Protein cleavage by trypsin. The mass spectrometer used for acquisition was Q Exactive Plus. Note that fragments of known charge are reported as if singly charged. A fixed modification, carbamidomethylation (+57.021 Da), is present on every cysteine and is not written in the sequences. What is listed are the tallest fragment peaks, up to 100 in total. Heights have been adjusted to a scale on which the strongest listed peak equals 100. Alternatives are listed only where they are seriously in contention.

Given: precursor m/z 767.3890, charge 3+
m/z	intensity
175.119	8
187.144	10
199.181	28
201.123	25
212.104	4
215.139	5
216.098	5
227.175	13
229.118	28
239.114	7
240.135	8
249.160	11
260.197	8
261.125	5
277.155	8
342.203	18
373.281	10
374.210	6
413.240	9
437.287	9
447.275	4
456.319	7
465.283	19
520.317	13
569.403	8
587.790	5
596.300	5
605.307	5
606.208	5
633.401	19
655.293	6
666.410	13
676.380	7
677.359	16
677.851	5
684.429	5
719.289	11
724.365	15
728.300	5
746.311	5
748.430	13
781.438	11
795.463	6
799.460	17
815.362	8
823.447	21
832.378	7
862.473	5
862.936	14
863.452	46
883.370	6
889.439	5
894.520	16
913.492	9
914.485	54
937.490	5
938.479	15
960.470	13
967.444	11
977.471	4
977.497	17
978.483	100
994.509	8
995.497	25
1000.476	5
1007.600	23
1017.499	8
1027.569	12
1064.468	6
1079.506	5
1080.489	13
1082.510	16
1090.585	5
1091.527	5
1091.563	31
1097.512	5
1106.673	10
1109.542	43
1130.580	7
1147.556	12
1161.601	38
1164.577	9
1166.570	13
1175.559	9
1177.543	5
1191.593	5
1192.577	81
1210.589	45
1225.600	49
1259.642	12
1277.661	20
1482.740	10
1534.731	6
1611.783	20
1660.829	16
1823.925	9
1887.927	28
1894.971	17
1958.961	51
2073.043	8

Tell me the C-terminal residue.
Arginine (R)

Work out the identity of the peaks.
175.119	y1
666.410	y6
781.438	y7
1225.600	y11
677.359	y12 2+
1482.740	y13
1611.783	y14
862.936	y15 2+
1887.927	y16
1958.961	y17
229.118	b2
342.203	b3
413.240	b4
978.483	b17 2+
1161.601	y11-CH4SO
1823.925	y16-CH4SO
1894.971	y17-CH4SO
201.123	a2

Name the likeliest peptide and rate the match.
{"DLIAYLEEKPEM[Oxidation]ADHLAAVR": "99%"}

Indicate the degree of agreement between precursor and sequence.
The error is -2.9 ppm relative to the theoretical m/z of 767.3912.